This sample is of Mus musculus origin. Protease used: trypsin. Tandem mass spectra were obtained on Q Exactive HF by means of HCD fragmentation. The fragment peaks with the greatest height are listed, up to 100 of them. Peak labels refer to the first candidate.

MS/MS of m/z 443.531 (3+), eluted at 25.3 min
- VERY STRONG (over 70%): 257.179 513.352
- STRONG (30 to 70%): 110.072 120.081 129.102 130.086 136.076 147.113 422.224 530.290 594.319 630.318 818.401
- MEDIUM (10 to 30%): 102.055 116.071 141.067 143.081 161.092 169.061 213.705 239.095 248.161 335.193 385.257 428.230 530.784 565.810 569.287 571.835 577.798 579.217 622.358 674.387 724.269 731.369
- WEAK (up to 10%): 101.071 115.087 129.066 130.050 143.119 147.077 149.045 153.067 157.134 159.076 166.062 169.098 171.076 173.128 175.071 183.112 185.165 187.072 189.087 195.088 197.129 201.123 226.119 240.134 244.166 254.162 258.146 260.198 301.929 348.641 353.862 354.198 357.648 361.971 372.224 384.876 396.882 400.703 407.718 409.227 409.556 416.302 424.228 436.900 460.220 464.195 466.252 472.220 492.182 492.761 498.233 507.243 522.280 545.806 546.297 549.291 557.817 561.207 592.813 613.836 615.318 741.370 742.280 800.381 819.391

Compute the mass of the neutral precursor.
Mass (neutral) 1327.571 Da, computed as (m/z − 1.00728) × 3.

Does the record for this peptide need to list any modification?
The answer is no.

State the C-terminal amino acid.
It is lysine (K).

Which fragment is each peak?
a1: 102.06
Imm-H: 110.07
y2-NH3++: 116.07
Imm-F: 120.08
y1-H2O: 129.10
y1-NH3: 130.09
Imm-Y: 136.08
y1: 147.11
a2: 159.08
b2-H2O: 169.06
b2: 187.07
y2: 248.16
y3: 335.19
y4: 422.22
b5-H2O: 492.18
y9-H2O++: 498.23
y9++: 507.24
b6-H2O: 579.22
b7-H2O: 742.28
y7: 819.39

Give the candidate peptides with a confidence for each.
EGEGHSYFSSTK - 99%

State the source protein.
Phosphodiesterase (Pde4b, B1AWC9), residues 695 to 706.